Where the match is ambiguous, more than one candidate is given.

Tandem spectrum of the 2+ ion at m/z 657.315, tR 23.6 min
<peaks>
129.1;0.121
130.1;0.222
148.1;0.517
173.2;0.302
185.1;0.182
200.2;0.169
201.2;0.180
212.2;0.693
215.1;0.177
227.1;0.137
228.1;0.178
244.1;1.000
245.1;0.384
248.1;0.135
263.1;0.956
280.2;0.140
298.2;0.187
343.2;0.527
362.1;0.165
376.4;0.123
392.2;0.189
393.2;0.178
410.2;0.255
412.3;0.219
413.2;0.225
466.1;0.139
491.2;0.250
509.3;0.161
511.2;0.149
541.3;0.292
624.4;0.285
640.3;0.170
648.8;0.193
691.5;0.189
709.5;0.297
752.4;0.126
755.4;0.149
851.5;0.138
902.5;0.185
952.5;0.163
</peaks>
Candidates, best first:
1) VTPNPTVDQVDE, very high, 99%
PTMs: none; Share of listed intensity explained: 40%; Backbone bonds with an ion: 8 of 11; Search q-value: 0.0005; Protein match: Iron-containing alcohol dehydrogenase (Ccel_0894, B8I8N3)
Peak labels:
- y1-H2O, 130.1
- y1, 148.1
- a2, 173.2
- b2, 201.2
- y2, 263.1
- b3-H2O, 280.2
- b3, 298.2
- y3, 362.1
- b4, 412.3
- b5-H2O, 491.2
- b5, 509.3
- b7-H2O, 691.5
- b7, 709.5
- y8, 902.5
- b9, 952.5

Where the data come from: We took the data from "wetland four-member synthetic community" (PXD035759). The sample: organism: Ruminiclostridium cellulolyticum + Desulfovibrio vulgaris + Methanospirillum hungatei + Methanosaeta concilii; strain: H10 + Hildenborough + JF-1 + GP6; material: cells (quad-culture cell pellet); medium: modified VM medium with 10 g/L cellulose. Cleaved with trypsin. Note that the data were acquired on LTQ Orbitrap Elite with HCD fragmentation. Fragment m/z values are accurate only to about 0.5.